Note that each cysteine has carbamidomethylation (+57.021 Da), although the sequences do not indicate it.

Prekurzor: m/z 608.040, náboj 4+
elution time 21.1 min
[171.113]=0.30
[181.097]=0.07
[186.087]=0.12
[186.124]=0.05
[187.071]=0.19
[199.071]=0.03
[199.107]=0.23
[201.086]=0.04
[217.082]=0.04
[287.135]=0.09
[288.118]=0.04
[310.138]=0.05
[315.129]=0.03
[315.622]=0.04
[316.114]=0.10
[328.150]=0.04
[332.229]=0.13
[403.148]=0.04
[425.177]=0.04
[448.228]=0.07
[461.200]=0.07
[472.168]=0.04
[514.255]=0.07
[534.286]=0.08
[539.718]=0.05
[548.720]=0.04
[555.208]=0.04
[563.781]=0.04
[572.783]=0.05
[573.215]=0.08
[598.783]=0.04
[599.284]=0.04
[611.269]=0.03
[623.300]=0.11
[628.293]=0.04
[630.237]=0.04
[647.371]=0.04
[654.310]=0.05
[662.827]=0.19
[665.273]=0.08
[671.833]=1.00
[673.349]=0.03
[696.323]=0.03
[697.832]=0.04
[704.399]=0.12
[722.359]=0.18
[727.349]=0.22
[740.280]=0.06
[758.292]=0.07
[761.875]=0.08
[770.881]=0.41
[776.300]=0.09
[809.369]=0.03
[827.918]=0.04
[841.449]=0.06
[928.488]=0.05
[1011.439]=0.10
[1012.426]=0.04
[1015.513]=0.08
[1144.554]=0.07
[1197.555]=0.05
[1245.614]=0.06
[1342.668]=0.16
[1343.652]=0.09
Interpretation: DAESSTGQIPTPTESSHGISDGKK
Confidence in the match: secure, 99%
Modifications: none
Chemical formula: C99H161N29O42
Theoretical neutral mass: 2428.1354 Da
Share of listed intensity explained: 78%
Backbone bonds with an ion: 16 of 23
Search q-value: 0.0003
Stretches of unproven order: D1-A2, S5-Q8, S20-D21, G22-K24
Assigned peaks: 332.23 y(3), 534.29 y(5), 647.37 y(6), 704.40 y(7), 841.45 y(8), 928.49 y(9), 1015.51 y(10), 1144.55 y(11), 572.78 y(11) 2+, 1245.61 y(12), 623.30 y(12) 2+, 1342.67 y(13), 671.83 y(13) 2+, 448.23 y(13) 3+, 722.36 y(14) 2+, 770.88 y(15) 2+, 514.26 y(15) 3+, 187.07 b(2), 316.11 b(3), 403.15 b(4), 776.30 b(8), 563.78 y(11)-H2O 2+, 662.83 y(13)-H2O 2+, 761.88 y(15)-H2O 2+, 472.17 b(5)-H2O, 573.22 b(6)-H2O, 630.24 b(7)-H2O, 758.29 b(8)-H2O, 288.12 a(3), 171.11 internal-GI, 181.10 internal-PT-H2O, 186.09 internal-GQ, 186.12 internal-GK, 199.07 internal-ES-H2O, 199.11 internal-PT, 201.09 internal-AE, 217.08 internal-ES, 287.14 internal-TGQ, 310.14 internal-PTE-H2O, 328.15 internal-PTE

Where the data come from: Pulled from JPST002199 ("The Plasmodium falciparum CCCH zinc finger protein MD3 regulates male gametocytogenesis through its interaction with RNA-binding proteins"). The proteins were cleaved with trypsin. The technique used to fragment the peptides was HCD.